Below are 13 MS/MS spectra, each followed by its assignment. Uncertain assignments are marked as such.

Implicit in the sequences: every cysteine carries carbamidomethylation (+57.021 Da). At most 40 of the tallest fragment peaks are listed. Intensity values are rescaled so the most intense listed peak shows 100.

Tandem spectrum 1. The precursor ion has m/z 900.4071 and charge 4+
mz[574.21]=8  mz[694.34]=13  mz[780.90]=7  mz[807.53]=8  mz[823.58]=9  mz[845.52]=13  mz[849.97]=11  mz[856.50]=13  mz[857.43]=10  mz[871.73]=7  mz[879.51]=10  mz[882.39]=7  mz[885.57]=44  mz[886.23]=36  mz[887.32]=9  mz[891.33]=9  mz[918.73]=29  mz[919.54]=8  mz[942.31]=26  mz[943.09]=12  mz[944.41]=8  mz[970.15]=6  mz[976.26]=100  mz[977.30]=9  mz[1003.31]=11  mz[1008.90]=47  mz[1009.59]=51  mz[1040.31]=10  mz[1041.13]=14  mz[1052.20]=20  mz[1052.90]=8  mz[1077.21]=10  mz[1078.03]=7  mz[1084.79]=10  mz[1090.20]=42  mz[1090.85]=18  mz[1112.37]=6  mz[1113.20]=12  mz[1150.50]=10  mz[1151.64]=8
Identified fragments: 1150.50 y10, 856.50 y15^2+, 1041.13 y19^2+, 1084.79 y20^2+ +S, 1113.20 y21^2+ +G, 780.90 y22^3+ +D, 886.23 y25^3+ +SVE, 976.26 y28^3+ +TAV, 1009.59 y29^3+ +V, 1090.20 y31^3+ +NE, 574.21 b5, 845.52 b8 +VTA, 1151.64 y10 iso1
Peptide: DSQNEVTAVSVEDGSPSQGHTQ(deam)GHTETPEPVYSK (prob. 50%) or DSQNEVTAVSVEDGSPSQ(deam)GHTQGHTETPEPVYSK (prob. 20%)
These differ only in where the modification sits.

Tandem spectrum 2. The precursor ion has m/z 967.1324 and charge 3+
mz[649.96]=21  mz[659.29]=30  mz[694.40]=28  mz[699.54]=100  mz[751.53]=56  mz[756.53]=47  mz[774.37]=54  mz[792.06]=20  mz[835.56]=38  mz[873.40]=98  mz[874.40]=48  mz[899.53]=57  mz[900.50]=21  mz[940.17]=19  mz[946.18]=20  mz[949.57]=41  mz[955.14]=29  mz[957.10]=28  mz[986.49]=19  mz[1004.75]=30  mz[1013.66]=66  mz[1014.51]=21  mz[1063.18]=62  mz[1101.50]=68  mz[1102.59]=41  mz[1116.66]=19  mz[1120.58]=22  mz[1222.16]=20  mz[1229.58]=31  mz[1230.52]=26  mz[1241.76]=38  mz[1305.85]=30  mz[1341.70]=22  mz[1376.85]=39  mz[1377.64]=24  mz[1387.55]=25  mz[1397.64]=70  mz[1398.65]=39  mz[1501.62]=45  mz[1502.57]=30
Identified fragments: 659.29 y6, 774.37 y7 +D, 873.40 y8 +V, 986.49 y9 +I, 1101.50 y10 +D, 1229.58 y11 +Q, 1397.64 y13 +PA, 699.54 y13^2+, 756.53 y14^2+ +N, 792.06 y15^2+ +A, 1387.55 b13, 694.40 b13^2+, 1501.62 b14 +N, 751.53 b14^2+, 835.56 b16^2+ +PA, 899.53 b17^2+ +Q, 957.10 b18^2+ +D, 1013.66 b19^2+ +I, 1063.18 b20^2+ +V, 1120.58 b21^2+ +D, 1241.76 b23^2+ +EI, 1305.85 b24^2+ +Q, 1376.85 b26^2+ +AA, 874.40 y8 iso1, 1102.59 y10 iso1, 1230.52 y11 iso1, 1398.65 y13 iso1, 1502.57 b14 iso1
Peptide: SGPSDM(ox)HIFQSIANPAQDIVDEIQAAK at M+1 (prob. 85%)
Molecular formula: C124H196N34O44S
Matched intensity: 81%
Residues whose order the peaks leave open: S1-I12, P15-A16, E22-I23

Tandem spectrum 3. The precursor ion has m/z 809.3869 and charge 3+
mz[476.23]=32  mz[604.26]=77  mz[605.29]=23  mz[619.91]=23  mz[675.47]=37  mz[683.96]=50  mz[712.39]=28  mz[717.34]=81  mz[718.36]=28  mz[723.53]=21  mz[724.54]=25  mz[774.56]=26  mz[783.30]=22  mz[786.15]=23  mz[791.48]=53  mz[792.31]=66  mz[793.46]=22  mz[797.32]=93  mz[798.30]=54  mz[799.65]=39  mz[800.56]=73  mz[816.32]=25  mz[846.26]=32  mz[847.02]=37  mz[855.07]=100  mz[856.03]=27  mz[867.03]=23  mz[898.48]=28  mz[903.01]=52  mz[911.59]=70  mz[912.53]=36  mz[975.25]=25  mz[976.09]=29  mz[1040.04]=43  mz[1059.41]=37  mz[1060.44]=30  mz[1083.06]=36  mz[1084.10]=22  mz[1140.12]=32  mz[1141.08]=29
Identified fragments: 476.23 y4, 604.26 y5 +Q, 717.34 y6 +I, 816.32 y7 +V, 1059.41 y10 +GGE, 867.03 y16^2+, 683.96 b12^2+, 712.39 b13^2+ +G, 855.07 b16^2+ +GEV, 911.59 b17^2+ +I, 975.25 b18^2+ +Q, 1083.06 b20^2+ +QS, 1140.12 b21^2+ +N, 605.29 y5 iso1, 718.36 y6 iso1, 1060.44 y10 iso1
Peptide: SHQNILNNMNAEGGEVIQQSNK at M+1 (prob. 45%) or SHQN(deam)ILNNMNAEGGEVIQQSNK (prob. 15%) or SHQ(deam)NILNNMNAEGGEVIQQSNK (prob. 10%) or SHQNILNNMN(deam)AEGGEVIQQSNK (prob. 5%)

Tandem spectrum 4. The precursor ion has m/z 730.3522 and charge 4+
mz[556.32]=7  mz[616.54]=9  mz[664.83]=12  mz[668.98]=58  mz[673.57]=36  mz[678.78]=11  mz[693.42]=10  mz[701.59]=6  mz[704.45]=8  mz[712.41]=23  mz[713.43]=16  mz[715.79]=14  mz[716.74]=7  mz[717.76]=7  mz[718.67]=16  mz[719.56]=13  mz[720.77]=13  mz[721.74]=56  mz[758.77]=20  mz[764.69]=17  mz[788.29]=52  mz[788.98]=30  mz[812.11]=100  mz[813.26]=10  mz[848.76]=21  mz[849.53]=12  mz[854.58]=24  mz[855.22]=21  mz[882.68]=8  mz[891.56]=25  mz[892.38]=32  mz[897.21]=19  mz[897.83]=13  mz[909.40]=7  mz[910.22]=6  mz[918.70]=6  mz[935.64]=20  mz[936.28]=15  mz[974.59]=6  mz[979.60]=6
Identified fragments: 909.40 y15^2+, 678.78 y17^3+ +SE, 721.74 y18^3+ +E, 764.69 y19^3+ +Q, 788.29 y20^3+ +A, 812.11 y21^3+ +A, 854.58 y22^3+ +Q, 935.64 y24^3+ +DQ, 556.32 b5, 882.68 b15^2+, 892.38 b23^3+, 712.41 y6-NH3
Peptide: LDQQAAQESEFDSKWEQAPVKEEPK at M+1 (prob. 98%)
Molecular formula: C127H193N33O46
Matched intensity: 45%
Residues whose order the peaks leave open: D2-Q3, S9-E10, F11-W15, E16-E23, P24-K25

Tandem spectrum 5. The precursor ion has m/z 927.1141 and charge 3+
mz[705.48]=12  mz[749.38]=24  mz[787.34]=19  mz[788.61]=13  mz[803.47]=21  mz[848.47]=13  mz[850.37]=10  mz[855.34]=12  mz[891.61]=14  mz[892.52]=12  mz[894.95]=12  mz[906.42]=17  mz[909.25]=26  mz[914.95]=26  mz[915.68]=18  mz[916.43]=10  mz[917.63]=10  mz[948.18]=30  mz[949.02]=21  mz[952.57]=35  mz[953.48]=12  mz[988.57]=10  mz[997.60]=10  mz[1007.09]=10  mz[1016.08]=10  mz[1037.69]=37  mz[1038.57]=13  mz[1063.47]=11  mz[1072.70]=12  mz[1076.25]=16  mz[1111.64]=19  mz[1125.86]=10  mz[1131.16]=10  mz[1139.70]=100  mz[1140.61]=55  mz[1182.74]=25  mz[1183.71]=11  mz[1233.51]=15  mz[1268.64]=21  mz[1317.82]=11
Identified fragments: 749.38 y7, 848.47 y8 +V, 1063.47 y10 +SQ, 952.57 y17^2+, 1037.69 y19^2+ +GI, 1139.70 y21^2+ +GF, 705.48 b7, 1072.70 b21^2+
Peptide: ISNSVGFGIPHMTVCDSQVGGYDIPK at M+1 (prob. 85%) or ISN(deam)SVGFGIPHMTVCDSQVGGYDIPK (prob. 5%)
The extra dalton could be deamidation or an isotope peak.
Molecular formula: C121H188N32O39S2
Matched intensity: 32%
Protein: Steroid 17-alpha-hydroxylase/17,20 lyase (CGI_10005356, K1QB51)
Residues whose order the peaks leave open: I1-V5, G6-F7, G8-I9, P10-D16, S17-Q18, Y22-K26

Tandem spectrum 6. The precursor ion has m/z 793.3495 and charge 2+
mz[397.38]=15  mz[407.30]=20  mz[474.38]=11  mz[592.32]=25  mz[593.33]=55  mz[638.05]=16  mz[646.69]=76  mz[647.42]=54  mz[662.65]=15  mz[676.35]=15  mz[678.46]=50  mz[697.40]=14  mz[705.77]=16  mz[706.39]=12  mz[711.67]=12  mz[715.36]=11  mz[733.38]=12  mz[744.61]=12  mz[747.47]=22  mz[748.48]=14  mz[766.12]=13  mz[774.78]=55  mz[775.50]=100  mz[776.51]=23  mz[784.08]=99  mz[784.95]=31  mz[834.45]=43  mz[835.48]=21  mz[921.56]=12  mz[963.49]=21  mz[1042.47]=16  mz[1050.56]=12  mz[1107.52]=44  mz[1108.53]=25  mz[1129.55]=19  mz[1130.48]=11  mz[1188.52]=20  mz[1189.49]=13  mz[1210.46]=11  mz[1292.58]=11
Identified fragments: 397.38 y3 +YSK, 1042.47 y9, 1129.55 y10 +S, 1292.58 y11 +Y, 646.69 y11^2+, 711.67 y12^2+ +E, 1188.52 b10, 676.35 b11^2+ +Y, 784.08 precursor-H2O^2+, 1130.48 y10 iso1, 1189.49 b10 iso1
Peptide: YEYSSNSKNDYSK at M+1 (prob. 99%)
Molecular formula: C68H97N17O27
Matched intensity: 29%
Protein: Uncharacterized protein (CGI_10008680, K1PKH9)
Residues whose order the peaks leave open: S5-D10, S12-K13

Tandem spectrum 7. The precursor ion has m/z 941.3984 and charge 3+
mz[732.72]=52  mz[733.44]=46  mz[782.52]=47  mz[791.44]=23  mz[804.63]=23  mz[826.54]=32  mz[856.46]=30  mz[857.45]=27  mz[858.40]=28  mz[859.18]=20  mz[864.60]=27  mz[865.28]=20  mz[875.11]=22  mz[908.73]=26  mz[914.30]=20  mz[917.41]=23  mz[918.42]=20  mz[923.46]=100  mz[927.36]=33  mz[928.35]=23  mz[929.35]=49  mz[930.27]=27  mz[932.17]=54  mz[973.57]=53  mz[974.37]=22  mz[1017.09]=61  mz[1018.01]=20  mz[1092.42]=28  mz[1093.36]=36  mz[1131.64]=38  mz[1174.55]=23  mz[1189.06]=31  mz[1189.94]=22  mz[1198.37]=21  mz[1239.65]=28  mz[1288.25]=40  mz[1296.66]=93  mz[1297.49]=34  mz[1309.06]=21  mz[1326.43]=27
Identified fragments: 864.60 y6, 732.72 y12^2+, 782.52 y13^2+ +V, 973.57 y16^2+ +PVW, 1017.09 y17^2+ +S, 1131.64 y19^2+ +ND, 1189.06 y20^2+ +D, 1239.65 y21^2+ +T, 865.28 y22^3+ +N(deam), 929.35 b17^2+
Peptide: TQN(deam)TDNDSPVWVPDSEATLCM(ox)HCK (prob. 35%) or TQ(deam)NTDNDSPVWVPDSEATLCM(ox)HCK (prob. 25%) or TQNTDNDSPVWVPDSEATLCM(ox)HCK at M+1 (prob. 25%) or TQNTDN(deam)DSPVWVPDSEATLCM(ox)HCK (prob. 5%)
The extra dalton could be deamidation or an isotope peak.

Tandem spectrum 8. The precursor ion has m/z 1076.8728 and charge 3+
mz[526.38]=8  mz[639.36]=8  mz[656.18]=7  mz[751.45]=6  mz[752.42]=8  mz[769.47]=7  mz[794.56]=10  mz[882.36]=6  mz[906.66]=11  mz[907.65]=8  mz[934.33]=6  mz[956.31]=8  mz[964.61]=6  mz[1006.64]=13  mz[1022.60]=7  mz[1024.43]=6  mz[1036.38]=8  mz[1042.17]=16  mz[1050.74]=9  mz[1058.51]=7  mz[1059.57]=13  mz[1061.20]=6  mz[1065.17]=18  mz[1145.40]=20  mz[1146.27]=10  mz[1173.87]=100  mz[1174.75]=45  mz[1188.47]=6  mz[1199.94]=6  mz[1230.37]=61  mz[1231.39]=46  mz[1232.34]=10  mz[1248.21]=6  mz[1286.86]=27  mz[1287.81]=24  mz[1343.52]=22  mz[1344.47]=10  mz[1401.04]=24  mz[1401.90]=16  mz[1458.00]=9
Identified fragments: 906.66 y16^2+, 956.31 y17^2+ +V, 1006.64 y18^2+ +T, 1145.40 y20^2+ +N(deam)Y, 1173.87 y21^2+ +G, 1230.37 y22^2+ +L, 1343.52 y24^2+ +LI, 1401.04 y25^2+ +D, 1458.00 y26^2+ +I, 769.47 b7, 882.36 b8 +L, 639.36 b6-NH3, 751.45 b7-H2O, 752.42 b7-NH3
Peptide: QDAIDLILGN(deam)YTVEENEGISRPSPLQAER (prob. 40%) or QDAIDLILGNYTVEEN(deam)EGISRPSPLQAER (prob. 20%) or QDAIDLILGNYTVEENEGISRPSPLQ(deam)AER (prob. 15%)
These differ only in where the modification sits.

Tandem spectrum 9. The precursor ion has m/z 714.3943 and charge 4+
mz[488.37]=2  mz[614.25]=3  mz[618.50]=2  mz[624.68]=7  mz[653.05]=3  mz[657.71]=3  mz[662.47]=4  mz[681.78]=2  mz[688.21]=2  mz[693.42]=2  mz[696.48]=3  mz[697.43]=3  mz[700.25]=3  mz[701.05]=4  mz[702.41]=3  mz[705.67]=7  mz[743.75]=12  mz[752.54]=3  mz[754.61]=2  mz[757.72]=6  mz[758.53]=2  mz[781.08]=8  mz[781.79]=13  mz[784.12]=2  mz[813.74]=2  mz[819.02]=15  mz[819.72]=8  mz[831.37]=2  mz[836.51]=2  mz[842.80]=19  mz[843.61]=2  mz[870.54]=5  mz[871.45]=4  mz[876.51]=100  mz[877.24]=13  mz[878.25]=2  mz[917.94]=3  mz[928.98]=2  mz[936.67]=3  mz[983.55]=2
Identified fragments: 743.75 y19^3+, 819.02 y21^3+ +IL, 876.51 y23^3+ +TA, 870.54 b8, 983.55 b9 +L, 842.80 y22^3+ or b16-H2O^2+
Peptide: NITAILEDLPSVKPPIDHLCELLPR at M+1 (prob. 80%)

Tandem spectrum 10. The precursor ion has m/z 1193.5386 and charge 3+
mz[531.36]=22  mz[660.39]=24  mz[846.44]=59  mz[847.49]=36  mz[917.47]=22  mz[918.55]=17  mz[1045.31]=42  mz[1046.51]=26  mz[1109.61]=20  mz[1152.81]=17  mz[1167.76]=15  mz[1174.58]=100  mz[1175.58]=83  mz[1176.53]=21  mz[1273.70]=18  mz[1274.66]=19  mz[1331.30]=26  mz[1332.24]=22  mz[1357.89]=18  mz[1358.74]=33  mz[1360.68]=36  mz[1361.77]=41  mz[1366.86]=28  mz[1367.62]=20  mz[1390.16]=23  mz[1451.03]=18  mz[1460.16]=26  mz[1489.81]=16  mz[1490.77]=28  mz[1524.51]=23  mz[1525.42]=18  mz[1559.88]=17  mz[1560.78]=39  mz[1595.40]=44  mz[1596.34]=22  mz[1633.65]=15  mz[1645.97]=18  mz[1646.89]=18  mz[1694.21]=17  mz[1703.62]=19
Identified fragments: 531.36 y5, 660.39 y6 +E, 846.44 y7 +W, 917.47 y8 +A, 1174.58 y10 +EQ, 1273.70 y11 +V, 1360.68 y12 +S, 1489.81 y13 +E, 1560.78 y14 +A, 1274.66 y22^2+, 1633.65 b15, 1045.31 b19^2+, 1460.16 b26^2+, 1524.51 b27^2+ +E, 1595.40 b29^2+ +AA, 1451.03 b26-H2O^2+, 1694.21 b31-NH3^2+ or b31-H2O^2+, 847.49 y7 iso1, 918.55 y8 iso1, 1175.58 y10 iso1
Peptide: AVSVDDDVDN(deam)SEKEEQQEAESVEQAWEAATLR (prob. 50%) or AVSVDDDVDNSEKEEQQEAESVEQAWEAATLR at M+1 (prob. 35%)

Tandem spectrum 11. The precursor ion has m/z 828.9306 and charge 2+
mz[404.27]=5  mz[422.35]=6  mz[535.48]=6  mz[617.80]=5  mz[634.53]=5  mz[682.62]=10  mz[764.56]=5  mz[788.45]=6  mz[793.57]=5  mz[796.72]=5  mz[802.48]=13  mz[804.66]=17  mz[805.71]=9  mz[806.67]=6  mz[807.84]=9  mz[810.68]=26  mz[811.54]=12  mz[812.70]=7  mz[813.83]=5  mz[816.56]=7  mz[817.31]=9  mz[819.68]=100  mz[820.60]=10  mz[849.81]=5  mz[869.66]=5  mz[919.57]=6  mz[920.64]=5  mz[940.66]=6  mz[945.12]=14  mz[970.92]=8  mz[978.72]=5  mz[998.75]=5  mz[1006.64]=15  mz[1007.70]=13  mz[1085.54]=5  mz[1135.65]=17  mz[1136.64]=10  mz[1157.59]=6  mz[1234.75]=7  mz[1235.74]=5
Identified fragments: 535.48 y4, 634.53 y5 +V, 804.66 y7 +GI, 919.57 y8 +D, 1006.64 y9 +S, 1135.65 y10 +E, 682.62 y12^2+ +EV, 819.68 precursor-H2O^2+, 805.71 y7 iso1, 1136.64 y10 iso1
Peptide: EYEVESDGIVLFKK at M+1 (prob. 99%)
Molecular formula: C76H118N16O25
Matched intensity: 46%
Residues whose order the peaks leave open: E1-Y2, E3-V4, G8-I9, L11-K14

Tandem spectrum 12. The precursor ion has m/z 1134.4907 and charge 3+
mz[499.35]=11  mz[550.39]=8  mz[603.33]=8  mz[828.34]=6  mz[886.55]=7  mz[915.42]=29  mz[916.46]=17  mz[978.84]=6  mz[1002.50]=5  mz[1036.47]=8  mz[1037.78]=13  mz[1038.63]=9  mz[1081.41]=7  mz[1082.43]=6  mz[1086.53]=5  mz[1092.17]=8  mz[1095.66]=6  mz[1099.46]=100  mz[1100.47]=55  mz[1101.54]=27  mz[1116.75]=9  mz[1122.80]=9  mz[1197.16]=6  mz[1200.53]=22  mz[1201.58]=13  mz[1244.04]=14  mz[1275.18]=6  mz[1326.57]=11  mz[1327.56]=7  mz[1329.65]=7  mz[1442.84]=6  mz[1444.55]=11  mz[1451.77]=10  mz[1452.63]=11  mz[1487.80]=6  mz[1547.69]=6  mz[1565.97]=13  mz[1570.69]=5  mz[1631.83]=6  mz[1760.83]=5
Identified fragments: 603.33 y5, 915.42 y8 +PSQ, 1002.50 y9 +S, 1099.46 y10 +P, 1200.53 y11 +T, 1444.55 y13 +DE, 1037.78 y19^2+, 1451.77 y26^2+, 499.35 b5, 1326.57 b12, 1570.69 b14 +PF, 978.84 b18^2+, 1036.47 b19^2+ +D, 1092.17 b20-H2O^2+, 916.46 y8 iso1, 1100.47 y10 iso1, 1201.58 y11 iso1, 1327.56 b12 iso1
Peptide: KVEAAPEEEDNNPFAEDADETPSPSQEDSPR at M+1 (prob. 45%) or KVEAAPEEEDNN(deam)PFAEDADETPSPSQEDSPR (prob. 25%) or KVEAAPEEEDN(deam)NPFAEDADETPSPSQEDSPR (prob. 10%)

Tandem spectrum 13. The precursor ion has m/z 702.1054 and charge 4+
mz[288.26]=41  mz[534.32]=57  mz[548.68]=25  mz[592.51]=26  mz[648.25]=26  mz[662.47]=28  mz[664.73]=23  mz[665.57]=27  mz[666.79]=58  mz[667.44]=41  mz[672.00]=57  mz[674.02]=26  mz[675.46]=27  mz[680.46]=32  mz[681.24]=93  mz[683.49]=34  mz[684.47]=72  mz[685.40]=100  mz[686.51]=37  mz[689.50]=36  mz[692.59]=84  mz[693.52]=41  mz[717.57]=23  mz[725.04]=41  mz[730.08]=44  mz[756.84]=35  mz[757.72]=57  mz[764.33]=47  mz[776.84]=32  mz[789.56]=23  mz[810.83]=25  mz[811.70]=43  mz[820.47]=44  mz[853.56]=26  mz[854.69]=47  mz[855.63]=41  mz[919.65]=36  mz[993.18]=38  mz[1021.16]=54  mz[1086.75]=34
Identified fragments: 534.32 y5, 764.33 y7 +MV, 730.08 y13^2+, 811.70 y14^2+ +Y, 854.69 y15^2+ +S, 919.65 y16^2+ +E, 993.18 y17^2+ +F, 662.47 y17^3+, 820.47 b8, 548.68 b10^2+ +FE, 592.51 b11^2+ +S, 674.02 b12^2+ +Y, 717.57 b13^2+ +S, 810.83 b14^2+ +W, 648.25 b17^3+ +QHG, 1021.16 b18^2+ +V, 681.24 b18^3+, 1086.75 b19^2+ +M, 725.04 b19^3+, 776.84 b21^3+ +VG, 664.73 b12-H2O^2+
Peptide: RPTGVPLVFESYSWQHGVMVGACVK at M+1 (prob. 98%)
Molecular formula: C127H194N34O34S2
Matched intensity: 48%
Residues whose order the peaks leave open: R1-V8, Q15-G17, A22-K25

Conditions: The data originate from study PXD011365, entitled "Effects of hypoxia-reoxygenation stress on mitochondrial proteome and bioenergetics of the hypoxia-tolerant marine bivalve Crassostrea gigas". Organism(s): Magallana gigas. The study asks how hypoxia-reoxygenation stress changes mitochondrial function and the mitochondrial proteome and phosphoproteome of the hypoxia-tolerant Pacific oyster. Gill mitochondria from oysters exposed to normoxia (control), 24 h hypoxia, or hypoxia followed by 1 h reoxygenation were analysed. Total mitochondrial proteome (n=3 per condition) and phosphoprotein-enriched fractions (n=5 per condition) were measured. Protease: trypsin. Fragment masses are of low resolution, good to about 0.5 m/z.